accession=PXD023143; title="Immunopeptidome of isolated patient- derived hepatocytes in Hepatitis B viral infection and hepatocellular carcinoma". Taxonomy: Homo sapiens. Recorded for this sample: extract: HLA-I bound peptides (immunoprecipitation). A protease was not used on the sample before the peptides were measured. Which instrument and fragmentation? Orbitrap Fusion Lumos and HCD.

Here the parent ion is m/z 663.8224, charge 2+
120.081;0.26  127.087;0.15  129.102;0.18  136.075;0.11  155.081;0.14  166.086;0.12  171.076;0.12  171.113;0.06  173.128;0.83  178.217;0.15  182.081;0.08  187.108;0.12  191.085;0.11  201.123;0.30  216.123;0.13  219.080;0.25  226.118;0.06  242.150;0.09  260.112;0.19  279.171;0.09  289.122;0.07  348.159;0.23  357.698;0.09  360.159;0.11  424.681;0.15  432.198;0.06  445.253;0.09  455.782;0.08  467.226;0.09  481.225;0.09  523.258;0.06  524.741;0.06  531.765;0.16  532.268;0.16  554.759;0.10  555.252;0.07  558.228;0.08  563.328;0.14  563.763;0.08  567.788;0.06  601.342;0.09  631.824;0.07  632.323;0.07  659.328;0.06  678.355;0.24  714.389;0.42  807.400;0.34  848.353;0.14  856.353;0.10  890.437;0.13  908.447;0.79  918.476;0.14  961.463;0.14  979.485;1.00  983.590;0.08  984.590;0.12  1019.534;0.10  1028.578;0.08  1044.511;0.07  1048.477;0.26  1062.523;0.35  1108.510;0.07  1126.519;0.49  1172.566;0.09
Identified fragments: [(979.485, "y8"), (173.128, "a2"), (908.447, "y7"), (1126.519, "y9"), (1062.523, "y9-CH4SO"), (807.400, "y6"), (201.123, "b2"), (120.081, "imm(F)"), (1048.477, "b9"), (219.080, "internal-M[Oxidation]A"), (678.355, "y5"), (348.159, "b3"), (532.268, "y9-CH4SO++ 13C"), (531.765, "y9-CH4SO++"), (563.328, "y4"), (890.437, "y7-H2O"), (166.086, "y1"), (191.085, "internal-M[Oxidation]A-CO"), (554.759, "y9-H2O++"), (242.150, "internal-QL"), (279.171, "y2"), (563.763, "y9++"), (632.323, "prec-CH4SO++ 13C"), (1108.510, "y9-H2O"), (555.252, "y9-NH3++"), (631.824, "prec-CH4SO++"), (524.741, "b9++")]
Peptide: SIM[Oxidation]ATEDRQLF
Confidence: 0.99
Other possibilities: none
PTMs: oxidation on M3
Calculated monoisotopic mass: 1325.6286 Da
Explained intensity: 62%
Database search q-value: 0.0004
Protein's organism: Homo sapiens
Precursor neutral mass: 1325.630 Da